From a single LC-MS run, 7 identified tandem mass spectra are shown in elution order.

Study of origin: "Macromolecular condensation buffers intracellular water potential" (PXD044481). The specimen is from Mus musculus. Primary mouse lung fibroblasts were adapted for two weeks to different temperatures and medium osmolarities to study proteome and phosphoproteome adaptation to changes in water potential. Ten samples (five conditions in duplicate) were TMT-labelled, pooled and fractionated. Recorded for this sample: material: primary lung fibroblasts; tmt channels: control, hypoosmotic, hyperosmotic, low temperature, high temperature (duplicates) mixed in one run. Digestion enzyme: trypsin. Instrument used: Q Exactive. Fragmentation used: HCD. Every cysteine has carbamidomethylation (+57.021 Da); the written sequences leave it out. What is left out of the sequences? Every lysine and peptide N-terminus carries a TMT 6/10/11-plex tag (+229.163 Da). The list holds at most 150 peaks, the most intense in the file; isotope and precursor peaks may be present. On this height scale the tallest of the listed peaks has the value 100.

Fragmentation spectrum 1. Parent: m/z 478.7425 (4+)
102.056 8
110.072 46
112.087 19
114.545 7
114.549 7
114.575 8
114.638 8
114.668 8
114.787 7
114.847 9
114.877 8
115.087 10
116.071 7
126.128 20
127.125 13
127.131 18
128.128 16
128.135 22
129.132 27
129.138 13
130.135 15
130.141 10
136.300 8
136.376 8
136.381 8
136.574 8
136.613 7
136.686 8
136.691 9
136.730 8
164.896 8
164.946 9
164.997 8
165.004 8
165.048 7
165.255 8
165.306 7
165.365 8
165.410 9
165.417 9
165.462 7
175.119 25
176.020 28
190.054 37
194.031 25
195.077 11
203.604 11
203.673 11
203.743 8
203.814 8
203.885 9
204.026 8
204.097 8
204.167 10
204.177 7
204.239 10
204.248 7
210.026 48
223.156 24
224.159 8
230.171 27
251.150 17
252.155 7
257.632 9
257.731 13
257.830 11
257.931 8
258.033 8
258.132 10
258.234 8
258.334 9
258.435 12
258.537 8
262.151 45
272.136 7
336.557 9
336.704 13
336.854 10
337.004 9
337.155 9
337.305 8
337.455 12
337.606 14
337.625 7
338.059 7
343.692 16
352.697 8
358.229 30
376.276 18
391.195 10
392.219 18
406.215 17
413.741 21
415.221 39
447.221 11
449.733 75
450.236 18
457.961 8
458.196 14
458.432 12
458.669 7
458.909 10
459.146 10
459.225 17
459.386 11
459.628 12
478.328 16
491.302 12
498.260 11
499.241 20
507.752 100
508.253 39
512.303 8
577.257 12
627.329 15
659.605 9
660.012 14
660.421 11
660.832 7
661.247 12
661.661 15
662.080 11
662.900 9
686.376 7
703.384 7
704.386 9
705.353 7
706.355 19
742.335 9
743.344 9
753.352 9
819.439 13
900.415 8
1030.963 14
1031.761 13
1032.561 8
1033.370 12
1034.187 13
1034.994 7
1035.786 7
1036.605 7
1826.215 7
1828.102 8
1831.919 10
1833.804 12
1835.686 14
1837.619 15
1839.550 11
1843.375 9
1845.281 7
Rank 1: AGPGDRDPPSRGEESR
Reliability: confident
Chemical formula: C74[13C]4H127N26[15N]O29
Theoretical neutral mass: 1910.9398 Da
Backbone bonds with an ion: 10 of 15
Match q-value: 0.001
Observed mass: 1910.941 Da
Ion assignments: 507.752 y9++; 449.733 b7++; 262.151 y2; 508.253 y9++ 13C; 358.229 b2; 129.132 reporter ion; 230.171 cleaved tag; 175.119 y1; 128.135 reporter ion; 499.241 y9-NH3++; 126.128 reporter ion; 112.087 imm R-NH3; 392.219 b6++; 450.236 b7++ 13C; 127.131 reporter ion; 459.225 y8++; 128.128 reporter ion; 130.135 reporter ion; 627.329 b5; 129.138 reporter ion; 127.125 reporter ion; 577.257 y5; 498.260 b8++; 130.141 reporter ion; 391.195 y3; 900.415 y8-NH3; 102.056 imm E; 512.303 b4

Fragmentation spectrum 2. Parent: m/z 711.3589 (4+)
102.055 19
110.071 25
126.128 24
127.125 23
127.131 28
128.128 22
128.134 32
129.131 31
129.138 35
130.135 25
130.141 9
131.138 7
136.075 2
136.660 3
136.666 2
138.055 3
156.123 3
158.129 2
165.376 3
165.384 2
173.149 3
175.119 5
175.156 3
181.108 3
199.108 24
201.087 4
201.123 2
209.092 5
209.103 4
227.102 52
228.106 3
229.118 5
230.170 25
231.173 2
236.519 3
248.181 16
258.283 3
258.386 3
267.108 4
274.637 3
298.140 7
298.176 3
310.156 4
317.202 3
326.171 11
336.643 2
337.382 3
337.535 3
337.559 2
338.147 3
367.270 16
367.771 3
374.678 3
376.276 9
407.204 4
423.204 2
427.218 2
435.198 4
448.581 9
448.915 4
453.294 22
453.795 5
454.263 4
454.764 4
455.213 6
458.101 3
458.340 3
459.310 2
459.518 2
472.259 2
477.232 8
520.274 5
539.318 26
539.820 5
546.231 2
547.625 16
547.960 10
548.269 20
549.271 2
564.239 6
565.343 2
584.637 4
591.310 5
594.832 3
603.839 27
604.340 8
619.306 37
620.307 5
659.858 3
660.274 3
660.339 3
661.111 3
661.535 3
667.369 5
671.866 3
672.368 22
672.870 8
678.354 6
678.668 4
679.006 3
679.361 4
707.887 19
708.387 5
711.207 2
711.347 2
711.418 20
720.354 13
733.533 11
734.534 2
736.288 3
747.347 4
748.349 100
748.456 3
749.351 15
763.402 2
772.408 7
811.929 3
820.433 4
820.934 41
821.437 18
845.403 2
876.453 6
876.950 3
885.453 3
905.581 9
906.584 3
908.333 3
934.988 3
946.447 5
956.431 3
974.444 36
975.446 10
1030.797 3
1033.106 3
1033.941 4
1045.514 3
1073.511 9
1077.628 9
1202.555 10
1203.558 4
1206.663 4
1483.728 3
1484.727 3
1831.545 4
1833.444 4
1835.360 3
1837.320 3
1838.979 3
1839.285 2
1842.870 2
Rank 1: SCAAEPEVEPEAHEGDGDKK
Reliability: confident
Chemical formula: C111[13C]12H195N28[15N]3O43S
Theoretical neutral mass: 2841.4059 Da
Backbone bonds with an ion: 17 of 19
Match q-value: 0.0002
Observed mass: 2841.406 Da
Ion assignments: 748.349 b5; 227.102 internal EP; 820.934 y11++; 619.306 b4; 974.444 b7; 129.138 reporter ion; 128.134 reporter ion; 129.131 reporter ion; 127.131 reporter ion; 603.839 y7++; 539.318 y6++; 130.135 reporter ion; 230.170 cleaved tag; 110.071 imm H; 199.108 internal EP-CO; 126.128 reporter ion; 127.125 reporter ion; 672.368 y8++; 128.128 reporter ion; 453.294 y4++; 548.269 b3; 707.887 y9++; 102.055 imm E; 821.437 y11++ 13C; 367.270 y2++; 547.625 y11+++; 749.351 b5 13C; 720.354 a5; 326.171 internal PEV; 733.533 y2; 1202.555 b9; 547.960 y11+++ 13C; 975.446 b7 13C; 905.581 y4; 1077.628 y6; 1073.511 b8; 448.581 y8+++; 376.276 y1; 130.141 reporter ion; 604.340 y7++ 13C; 672.870 y8++ 13C; 477.232 b2; 131.138 reporter ion; 298.140 internal AEP; 772.408 y10++; 455.213 internal EPEV; 876.453 y12-H2O++; 564.239 internal PEAHE; 520.274 a3; 946.447 a7; 453.795 y4++ 13C; 620.307 b4 13C; 209.092 internal EP-H2O; 708.387 y9++ 13C; 591.310 a4; 229.118 internal EV; 539.820 y6++ 13C; 201.087 internal AE; 209.103 internal AH; 448.915 y8+++ 13C; 1206.663 y7; 1203.558 b9 13C; 267.108 internal HE; 435.198 internal PEAH; 317.202 b1; 811.929 y11-H2O++; 181.108 internal AH-CO; 934.988 y13++; 228.106 internal EP 13C; 885.453 y12++; 956.431 b7-H2O; 338.147 internal EAH; 876.950 y12-H2O++ 13C; 367.771 y2++ 13C; 594.832 y7-H2O++; 1045.514 a8; 906.584 y4 13C; 201.123 internal EV-CO; 549.271 b3 13C; 763.402 y10-H2O++; 231.173 cleaved tag 13C; 734.534 y2 13C; 472.259 y9+++; 845.403 b6

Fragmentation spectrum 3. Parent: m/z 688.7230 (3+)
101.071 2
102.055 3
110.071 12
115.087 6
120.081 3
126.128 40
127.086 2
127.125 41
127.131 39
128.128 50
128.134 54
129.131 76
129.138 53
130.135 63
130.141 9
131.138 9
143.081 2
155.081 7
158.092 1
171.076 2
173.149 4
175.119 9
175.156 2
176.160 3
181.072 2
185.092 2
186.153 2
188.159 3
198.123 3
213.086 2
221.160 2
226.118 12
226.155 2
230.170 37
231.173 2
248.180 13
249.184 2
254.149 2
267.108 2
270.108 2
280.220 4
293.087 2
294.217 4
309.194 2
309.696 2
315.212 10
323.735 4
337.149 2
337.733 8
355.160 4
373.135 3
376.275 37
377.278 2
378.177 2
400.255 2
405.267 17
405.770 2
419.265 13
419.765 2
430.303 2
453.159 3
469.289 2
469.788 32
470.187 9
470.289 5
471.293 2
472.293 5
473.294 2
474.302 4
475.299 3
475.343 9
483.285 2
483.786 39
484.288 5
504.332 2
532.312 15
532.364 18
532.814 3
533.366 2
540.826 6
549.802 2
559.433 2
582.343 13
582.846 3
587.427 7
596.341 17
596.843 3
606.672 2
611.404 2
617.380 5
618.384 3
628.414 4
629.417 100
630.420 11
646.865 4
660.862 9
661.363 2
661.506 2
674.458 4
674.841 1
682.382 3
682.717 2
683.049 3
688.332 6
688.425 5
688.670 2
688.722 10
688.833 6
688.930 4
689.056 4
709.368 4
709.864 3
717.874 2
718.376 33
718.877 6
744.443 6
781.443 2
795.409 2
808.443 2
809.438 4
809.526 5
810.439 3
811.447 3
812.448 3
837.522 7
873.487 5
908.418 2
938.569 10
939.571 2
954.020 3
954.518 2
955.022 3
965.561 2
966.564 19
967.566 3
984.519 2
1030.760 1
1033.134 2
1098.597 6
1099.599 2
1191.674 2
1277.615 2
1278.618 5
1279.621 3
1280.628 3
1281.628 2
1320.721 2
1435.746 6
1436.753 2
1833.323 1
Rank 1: KSYEPQEDPGVK
Reliability: confident
Chemical formula: C84[13C]12H153N18[15N]3O28
Theoretical neutral mass: 2063.1508 Da
Backbone bonds with an ion: 11 of 11
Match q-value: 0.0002
Observed mass: 2063.147 Da
Ion assignments: 629.417 y4; 129.131 reporter ion; 130.135 reporter ion; 128.134 reporter ion; 129.138 reporter ion; 128.128 reporter ion; 127.125 reporter ion; 126.128 reporter ion; 483.786 b4++; 127.131 reporter ion; 230.170 cleaved tag; 376.275 y1; 718.376 b8++; 966.564 b4; 532.364 y3; 596.341 b6++; 532.312 b5++; 419.265 b3++; 226.118 internal PQ; 630.420 y4 13C; 938.569 a4; 688.722 precursor+++; 315.212 y4++; 660.862 b7++; 130.141 reporter ion; 470.187 internal PQED; 475.343 y2; 131.138 reporter ion; 337.733 b2++; 155.081 internal PG; 587.427 b1; 837.522 b3; 1098.597 y8; 1435.746 b8; 744.443 y5; 718.877 b8++ 13C; 484.288 b4++ 13C; 809.526 a3; 873.487 y6; 355.160 internal EPQ; 689.056 precursor+++ 13C; 674.458 b2; 294.217 b1++; 709.368 b8-H2O++; 683.049 precursor-NH3+++; 967.566 b4 13C; 709.864 b8-H2O++ 13C; 102.055 imm E; 532.814 b5++ 13C; 596.843 b6++ 13C; 198.123 internal PQ-CO; 373.135 internal QED; 419.765 b3++ 13C; 549.802 y8++; 559.433 a1; 231.173 cleaved tag 13C; 795.409 b10++; 377.278 y1 13C; 533.366 y3 13C; 270.108 internal DPG; 101.071 imm Q; 1191.674 b6; 1436.753 b8 13C; 254.149 internal PGV; 1320.721 b7; 337.149 internal EPQ-H2O; 984.519 y7-NH3; 939.571 a4 13C; 213.086 internal DP; 127.086 internal PG-CO; 185.092 internal DP-CO; 1099.599 y8 13C; 611.404 y4-H2O; 661.363 b7++ 13C

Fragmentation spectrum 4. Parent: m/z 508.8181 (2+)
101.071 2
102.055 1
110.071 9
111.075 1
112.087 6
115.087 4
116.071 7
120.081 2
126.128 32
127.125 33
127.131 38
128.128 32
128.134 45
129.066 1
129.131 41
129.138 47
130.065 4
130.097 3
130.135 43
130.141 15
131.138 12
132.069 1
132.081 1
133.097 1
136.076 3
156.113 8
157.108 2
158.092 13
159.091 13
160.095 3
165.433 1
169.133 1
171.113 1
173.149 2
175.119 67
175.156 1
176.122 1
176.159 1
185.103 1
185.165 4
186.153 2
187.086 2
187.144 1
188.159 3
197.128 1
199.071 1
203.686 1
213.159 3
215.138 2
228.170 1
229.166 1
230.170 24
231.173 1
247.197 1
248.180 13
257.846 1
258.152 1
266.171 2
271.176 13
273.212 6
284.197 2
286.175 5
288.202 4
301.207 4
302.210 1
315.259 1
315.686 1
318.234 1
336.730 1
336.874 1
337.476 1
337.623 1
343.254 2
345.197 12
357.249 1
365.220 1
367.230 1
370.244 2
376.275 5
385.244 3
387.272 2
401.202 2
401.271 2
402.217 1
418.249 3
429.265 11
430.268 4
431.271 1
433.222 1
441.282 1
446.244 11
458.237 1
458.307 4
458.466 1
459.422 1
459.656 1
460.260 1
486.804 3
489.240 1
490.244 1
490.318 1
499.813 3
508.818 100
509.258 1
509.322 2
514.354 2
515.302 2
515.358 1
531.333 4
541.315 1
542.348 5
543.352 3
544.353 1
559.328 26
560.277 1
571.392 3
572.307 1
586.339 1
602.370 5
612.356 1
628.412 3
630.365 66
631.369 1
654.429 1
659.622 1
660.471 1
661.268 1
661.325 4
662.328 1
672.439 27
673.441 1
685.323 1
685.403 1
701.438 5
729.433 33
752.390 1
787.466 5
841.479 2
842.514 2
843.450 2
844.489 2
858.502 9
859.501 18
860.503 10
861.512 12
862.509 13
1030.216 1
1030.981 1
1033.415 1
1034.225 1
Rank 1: DTLAVIR
Reliability: confident
Chemical formula: C42[13C]4H82N11[15N]O13
Theoretical neutral mass: 1015.6229 Da
Backbone bonds with an ion: 6 of 6
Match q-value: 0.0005
Observed mass: 1015.622 Da
Ion assignments: 508.818 precursor++; 175.119 y1; 630.365 b4; 129.138 reporter ion; 128.134 reporter ion; 130.135 reporter ion; 129.131 reporter ion; 127.131 reporter ion; 729.433 b5; 127.125 reporter ion; 128.128 reporter ion; 126.128 reporter ion; 672.439 y6; 559.328 b3; 230.170 cleaved tag; 130.141 reporter ion; 158.092 y1-NH3; 271.176 y2-NH3; 345.197 b1; 131.138 reporter ion; 446.244 b2; 112.087 imm R-NH3; 701.438 a5; 602.370 a4; 286.175 internal TLA; 458.307 y4; 288.202 y2; 531.333 a3; 185.165 internal VI-CO; 499.813 precursor-H2O++; 418.249 a2; 571.392 y5; 385.244 internal TLAV; 213.159 internal VI; 157.108 y1-H2O; 387.272 y3; 370.244 y3-NH3; 215.138 internal TL; 509.322 precursor++ 13C; 842.514 b6; 284.197 internal LAV; 187.144 internal TL-CO; 231.173 cleaved tag 13C; 541.315 b3-H2O; 171.113 internal AV; 441.282 y4-NH3; 631.369 b4 13C; 612.356 b4-H2O; 673.441 y6 13C; 197.128 internal TL-H2O; 654.429 y6-H2O; 176.122 y1 13C

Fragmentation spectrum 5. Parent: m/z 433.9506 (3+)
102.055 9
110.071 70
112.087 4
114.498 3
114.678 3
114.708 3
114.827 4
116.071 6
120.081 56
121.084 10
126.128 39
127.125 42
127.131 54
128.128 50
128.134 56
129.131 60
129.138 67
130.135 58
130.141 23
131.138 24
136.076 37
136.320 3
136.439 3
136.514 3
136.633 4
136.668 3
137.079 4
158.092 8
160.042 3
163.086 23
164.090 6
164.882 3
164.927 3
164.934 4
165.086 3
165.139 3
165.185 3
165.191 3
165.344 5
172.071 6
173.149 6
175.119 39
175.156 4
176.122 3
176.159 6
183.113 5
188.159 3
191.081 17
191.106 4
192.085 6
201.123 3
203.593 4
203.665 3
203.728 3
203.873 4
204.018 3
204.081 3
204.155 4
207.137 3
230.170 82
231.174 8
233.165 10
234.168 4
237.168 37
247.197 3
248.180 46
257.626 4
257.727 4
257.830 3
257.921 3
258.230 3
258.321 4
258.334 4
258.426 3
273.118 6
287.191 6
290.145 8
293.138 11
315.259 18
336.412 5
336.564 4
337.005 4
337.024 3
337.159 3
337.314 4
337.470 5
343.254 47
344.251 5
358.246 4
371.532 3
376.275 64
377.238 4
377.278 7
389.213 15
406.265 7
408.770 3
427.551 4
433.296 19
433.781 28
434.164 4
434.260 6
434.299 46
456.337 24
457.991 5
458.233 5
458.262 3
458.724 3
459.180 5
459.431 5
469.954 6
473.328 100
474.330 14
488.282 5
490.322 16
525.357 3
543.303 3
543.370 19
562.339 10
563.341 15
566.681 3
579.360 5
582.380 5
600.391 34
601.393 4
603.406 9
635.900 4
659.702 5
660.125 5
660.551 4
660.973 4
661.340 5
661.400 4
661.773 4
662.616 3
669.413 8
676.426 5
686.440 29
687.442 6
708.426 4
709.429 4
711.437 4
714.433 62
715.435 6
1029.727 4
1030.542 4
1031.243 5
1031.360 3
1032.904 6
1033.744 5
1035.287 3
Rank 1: ILSGNLPK
Reliability: confident
Chemical formula: C54[13C]8H108N12[15N]2O15
Theoretical neutral mass: 1298.8328 Da
Backbone bonds with an ion: 7 of 7
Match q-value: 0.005
Observed mass: 1298.830 Da
Ion assignments: 473.328 y2; 230.170 cleaved tag; 129.138 reporter ion; 376.275 y1; 714.433 b5; 129.131 reporter ion; 130.135 reporter ion; 128.134 reporter ion; 127.131 reporter ion; 128.128 reporter ion; 343.254 b1; 127.125 reporter ion; 126.128 reporter ion; 237.168 y2++; 600.391 b4; 686.440 a5; 456.337 b2; 131.138 reporter ion; 130.141 reporter ion; 543.370 b3; 315.259 a1; 474.330 y2 13C; 231.174 cleaved tag 13C; 377.278 y1 13C; 715.435 b5 13C; 687.442 a5 13C; 582.380 b4-H2O; 601.393 b4 13C; 525.357 b3-H2O

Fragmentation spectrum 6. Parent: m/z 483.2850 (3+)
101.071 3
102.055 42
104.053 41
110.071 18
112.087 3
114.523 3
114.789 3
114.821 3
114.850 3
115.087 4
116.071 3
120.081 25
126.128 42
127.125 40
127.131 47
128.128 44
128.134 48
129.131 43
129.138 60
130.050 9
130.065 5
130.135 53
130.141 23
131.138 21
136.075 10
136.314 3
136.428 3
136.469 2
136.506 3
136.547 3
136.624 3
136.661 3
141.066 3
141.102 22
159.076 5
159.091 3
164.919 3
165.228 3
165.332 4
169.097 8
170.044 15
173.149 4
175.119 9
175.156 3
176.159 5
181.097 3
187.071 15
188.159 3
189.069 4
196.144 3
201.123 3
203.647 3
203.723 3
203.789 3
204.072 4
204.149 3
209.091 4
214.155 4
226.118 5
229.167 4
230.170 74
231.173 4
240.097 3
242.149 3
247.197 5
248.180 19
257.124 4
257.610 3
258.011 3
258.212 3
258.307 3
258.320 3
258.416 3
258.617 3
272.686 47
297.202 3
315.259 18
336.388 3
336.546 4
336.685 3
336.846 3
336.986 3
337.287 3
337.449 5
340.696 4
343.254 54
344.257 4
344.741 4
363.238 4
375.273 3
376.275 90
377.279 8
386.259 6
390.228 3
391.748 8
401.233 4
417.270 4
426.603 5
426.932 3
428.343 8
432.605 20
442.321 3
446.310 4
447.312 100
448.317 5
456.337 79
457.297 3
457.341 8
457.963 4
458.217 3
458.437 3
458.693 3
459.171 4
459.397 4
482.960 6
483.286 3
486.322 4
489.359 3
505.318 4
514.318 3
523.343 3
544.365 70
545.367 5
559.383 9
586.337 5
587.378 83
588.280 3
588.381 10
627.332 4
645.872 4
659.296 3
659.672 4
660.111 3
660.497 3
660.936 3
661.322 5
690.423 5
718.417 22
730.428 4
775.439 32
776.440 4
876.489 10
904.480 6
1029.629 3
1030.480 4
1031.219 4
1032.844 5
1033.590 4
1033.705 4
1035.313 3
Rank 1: LLMMGEPAK
Reliability: confident
Chemical formula: C59[13C]8H116N12[15N]2O16S2
Theoretical neutral mass: 1446.8344 Da
Backbone bonds with an ion: 8 of 8
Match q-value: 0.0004
Observed mass: 1446.833 Da
Ion assignments: 447.312 y2; 376.275 y1; 587.378 b3; 456.337 b2; 230.170 cleaved tag; 544.365 y3; 129.138 reporter ion; 343.254 b1; 130.135 reporter ion; 128.134 reporter ion; 127.131 reporter ion; 272.686 y3++; 128.128 reporter ion; 129.131 reporter ion; 126.128 reporter ion; 102.055 imm E; 104.053 imm M; 127.125 reporter ion; 775.439 b5; 130.141 reporter ion; 141.102 internal PA-CO; 718.417 b4; 131.138 reporter ion; 315.259 a1; 187.071 internal GE; 876.489 a6; 588.381 b3 13C; 559.383 a3; 169.097 internal PA; 428.343 a2; 457.341 b2 13C; 377.279 y1 13C; 904.480 b6; 545.367 y3 13C; 448.317 y2 13C; 690.423 a4; 159.076 internal GE-CO; 776.440 b5 13C; 189.069 internal MG; 730.428 y5; 231.173 cleaved tag 13C; 344.257 b1 13C; 483.286 precursor+++

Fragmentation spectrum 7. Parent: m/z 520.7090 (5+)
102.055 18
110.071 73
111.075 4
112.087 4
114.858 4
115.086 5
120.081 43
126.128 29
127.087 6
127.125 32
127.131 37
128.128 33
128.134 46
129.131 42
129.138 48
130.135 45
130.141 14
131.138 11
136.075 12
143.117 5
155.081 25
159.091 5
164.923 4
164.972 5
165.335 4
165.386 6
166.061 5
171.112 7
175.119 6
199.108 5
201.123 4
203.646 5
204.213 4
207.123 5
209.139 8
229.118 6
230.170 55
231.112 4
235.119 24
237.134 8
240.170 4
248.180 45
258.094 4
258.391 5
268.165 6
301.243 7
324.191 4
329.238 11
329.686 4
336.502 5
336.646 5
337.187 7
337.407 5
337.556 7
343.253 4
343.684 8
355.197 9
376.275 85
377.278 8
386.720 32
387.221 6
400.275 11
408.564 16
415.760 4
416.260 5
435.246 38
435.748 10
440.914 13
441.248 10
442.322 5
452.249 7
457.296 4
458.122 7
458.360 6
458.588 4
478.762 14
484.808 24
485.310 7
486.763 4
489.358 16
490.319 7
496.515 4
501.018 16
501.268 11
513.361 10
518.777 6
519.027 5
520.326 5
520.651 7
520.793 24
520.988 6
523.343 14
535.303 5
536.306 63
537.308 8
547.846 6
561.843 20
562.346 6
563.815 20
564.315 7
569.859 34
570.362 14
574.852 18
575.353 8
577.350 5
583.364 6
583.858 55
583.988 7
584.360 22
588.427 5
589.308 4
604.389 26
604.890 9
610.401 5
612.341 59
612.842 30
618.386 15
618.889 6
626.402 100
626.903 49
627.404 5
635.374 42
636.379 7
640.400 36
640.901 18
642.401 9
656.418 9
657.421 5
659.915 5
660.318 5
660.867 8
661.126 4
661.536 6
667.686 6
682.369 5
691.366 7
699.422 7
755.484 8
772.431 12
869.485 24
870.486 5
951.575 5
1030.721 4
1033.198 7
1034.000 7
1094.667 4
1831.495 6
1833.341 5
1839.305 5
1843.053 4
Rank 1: VALEGLRPTIPPGISPHVCK
Reliability: confident
Chemical formula: C112[13C]8H201N29[15N]2O30S
Theoretical neutral mass: 2598.5085 Da
Backbone bonds with an ion: 17 of 19
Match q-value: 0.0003
Observed mass: 2598.509 Da
Ion assignments: 376.275 y1; 110.071 imm H; 536.306 y2; 612.341 y9++; 230.170 cleaved tag; 583.858 b9++; 129.138 reporter ion; 128.134 reporter ion; 130.135 reporter ion; 635.374 y3; 129.131 reporter ion; 435.246 y5++; 127.131 reporter ion; 640.400 b10++; 128.128 reporter ion; 386.720 y4++; 127.125 reporter ion; 612.842 y9++ 13C; 126.128 reporter ion; 155.081 internal PG; 235.119 internal PH; 869.485 y5; 484.808 b7++; 584.360 b9++ 13C; 563.815 y8++; 640.901 b10++ 13C; 102.055 imm E; 574.852 b9-H2O++; 408.564 y9+++; 478.762 y6++; 130.141 reporter ion; 440.914 y10+++; 772.431 y4; 131.138 reporter ion; 400.275 b2; 329.238 b1; 513.361 b3; 435.748 y5++ 13C; 441.248 y10+++ 13C; 642.401 b4; 355.197 internal PGIS; 575.353 b9-H2O++ 13C; 237.134 internal HV; 377.278 y1 13C; 660.867 y10++; 537.308 y2 13C; 209.139 internal HV-CO; 564.315 y8++ 13C; 699.422 b5; 301.243 a1; 485.310 b7++ 13C; 171.112 internal GL; 636.379 y3 13C; 452.249 internal PPGIS; 127.087 internal PG-CO; 387.221 y4++ 13C; 268.165 internal PGI; 870.486 y5 13C; 207.123 internal PH-CO; 951.575 b7-NH3; 143.117 internal GL-CO; 199.108 internal PT; 535.303 y7++; 112.087 imm R-NH3; 589.308 internal PGISPH; 201.123 internal IS; 111.075 imm H 13C